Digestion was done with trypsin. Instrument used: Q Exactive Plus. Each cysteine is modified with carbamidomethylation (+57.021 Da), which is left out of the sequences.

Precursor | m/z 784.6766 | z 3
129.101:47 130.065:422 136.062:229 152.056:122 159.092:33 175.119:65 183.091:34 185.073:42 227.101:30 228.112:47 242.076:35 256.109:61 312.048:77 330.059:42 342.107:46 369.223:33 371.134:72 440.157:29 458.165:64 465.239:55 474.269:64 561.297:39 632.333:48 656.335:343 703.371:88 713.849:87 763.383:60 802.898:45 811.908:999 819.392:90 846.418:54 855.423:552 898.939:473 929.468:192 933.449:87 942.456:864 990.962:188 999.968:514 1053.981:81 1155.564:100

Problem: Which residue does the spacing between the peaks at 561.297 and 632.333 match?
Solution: The residue mass of alanine (A) is 71.037, which matches the gap of 71.036.

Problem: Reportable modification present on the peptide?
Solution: Yes; phosphorylation on S1.

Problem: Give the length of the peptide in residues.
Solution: The peptide is 21 residues long.

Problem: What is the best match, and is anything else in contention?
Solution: S[Phospho]WDSSSPVDRPEPEAASPTTR
Confidence: secure, 98%

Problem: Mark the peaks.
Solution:
m/z 811.91: y15^2+
m/z 942.46: y18^2+
m/z 855.42: y16^2+
m/z 999.97: y19^2+
m/z 898.94: y17^2+
m/z 656.34: y12^2+
m/z 929.47: y9
m/z 990.96: y19-H2O^2+
m/z 1155.56: y11
m/z 703.37: y7
m/z 713.85: y13^2+
m/z 933.45: y18-H2O^2+
m/z 371.13: b3-H3PO4
m/z 175.12: y1
m/z 458.17: b4-H3PO4
m/z 474.27: y4
m/z 256.11: b2-H3PO4
m/z 763.38: y14^2+
m/z 465.24: y9^2+
m/z 846.42: y16-H2O^2+
m/z 632.33: y6
m/z 802.90: y15-H2O^2+
m/z 561.30: y5
m/z 159.09: immonium W
m/z 227.10: PE internal

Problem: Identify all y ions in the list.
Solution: y1, y4, y5, y6, y7, y9, y11, y12, y13, y14, y15, y16, y17, y18 and y19.

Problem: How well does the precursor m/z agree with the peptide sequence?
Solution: Expected m/z 784.6762; deviation +0.5 ppm.

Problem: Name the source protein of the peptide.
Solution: Zinc finger C3HC-type protein 1 (ZC3HC1, Q86WB0), residues 354 to 374.

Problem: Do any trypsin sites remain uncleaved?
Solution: Missed sites: 0.